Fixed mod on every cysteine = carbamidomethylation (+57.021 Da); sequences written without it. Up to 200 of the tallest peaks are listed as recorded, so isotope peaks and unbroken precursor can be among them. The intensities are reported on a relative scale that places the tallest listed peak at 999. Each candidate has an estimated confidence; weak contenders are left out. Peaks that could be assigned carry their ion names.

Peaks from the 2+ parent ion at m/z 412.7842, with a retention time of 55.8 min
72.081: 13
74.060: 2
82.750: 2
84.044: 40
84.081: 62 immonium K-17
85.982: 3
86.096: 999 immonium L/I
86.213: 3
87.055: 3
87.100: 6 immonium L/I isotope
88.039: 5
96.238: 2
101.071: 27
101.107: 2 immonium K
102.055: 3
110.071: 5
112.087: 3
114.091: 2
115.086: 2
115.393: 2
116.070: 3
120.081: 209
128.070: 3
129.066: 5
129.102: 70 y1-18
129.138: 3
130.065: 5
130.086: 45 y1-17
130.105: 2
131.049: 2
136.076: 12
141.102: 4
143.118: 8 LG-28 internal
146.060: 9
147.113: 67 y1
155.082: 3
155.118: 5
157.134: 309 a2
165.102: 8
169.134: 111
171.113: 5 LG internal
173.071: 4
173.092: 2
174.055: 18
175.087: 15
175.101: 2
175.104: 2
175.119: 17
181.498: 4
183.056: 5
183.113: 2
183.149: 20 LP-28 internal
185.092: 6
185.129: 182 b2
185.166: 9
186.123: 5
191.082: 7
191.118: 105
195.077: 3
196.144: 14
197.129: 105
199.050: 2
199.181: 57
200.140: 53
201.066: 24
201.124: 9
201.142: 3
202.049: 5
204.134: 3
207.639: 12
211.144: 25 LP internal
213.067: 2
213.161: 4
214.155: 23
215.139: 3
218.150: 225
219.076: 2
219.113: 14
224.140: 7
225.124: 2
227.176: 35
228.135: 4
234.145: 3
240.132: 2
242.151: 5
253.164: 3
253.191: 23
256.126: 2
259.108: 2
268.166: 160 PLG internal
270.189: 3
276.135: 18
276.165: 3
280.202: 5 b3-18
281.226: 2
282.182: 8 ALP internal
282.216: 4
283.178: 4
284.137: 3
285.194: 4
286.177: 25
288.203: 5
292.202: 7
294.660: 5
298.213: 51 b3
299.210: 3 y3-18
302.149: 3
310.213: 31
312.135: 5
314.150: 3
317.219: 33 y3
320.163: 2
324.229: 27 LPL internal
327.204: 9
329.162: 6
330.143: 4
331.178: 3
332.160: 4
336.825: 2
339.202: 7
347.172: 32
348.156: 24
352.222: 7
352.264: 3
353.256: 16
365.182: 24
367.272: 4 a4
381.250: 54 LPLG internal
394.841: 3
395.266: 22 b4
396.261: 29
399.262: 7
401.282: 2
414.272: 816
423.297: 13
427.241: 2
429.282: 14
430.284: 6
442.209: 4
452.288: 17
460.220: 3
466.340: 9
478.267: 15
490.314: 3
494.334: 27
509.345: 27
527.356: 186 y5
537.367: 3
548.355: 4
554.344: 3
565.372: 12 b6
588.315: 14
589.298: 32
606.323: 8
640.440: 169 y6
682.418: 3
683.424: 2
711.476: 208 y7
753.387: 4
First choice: LALPLGIK
Confidence in the match: very high, 99%
PTMs: none
Calculated mass: 823.5531 Da
Explained intensity: 50%
Protein's organism: Pisum sativum
Order not fixed by the main ion series: none

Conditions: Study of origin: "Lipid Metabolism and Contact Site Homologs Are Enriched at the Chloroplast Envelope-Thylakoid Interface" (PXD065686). Organism of origin: Lathyrus oleraceus. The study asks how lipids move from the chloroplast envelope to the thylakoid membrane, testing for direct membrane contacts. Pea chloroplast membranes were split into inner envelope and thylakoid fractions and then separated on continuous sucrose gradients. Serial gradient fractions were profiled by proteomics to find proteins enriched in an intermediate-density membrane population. Experimental condition: material: chloroplast membrane fraction; extract: sucrose gradient membrane fraction, in-gel tryptic digest. Protease for the digest: trypsin. Tandem mass spectra were obtained on Orbitrap Eclipse.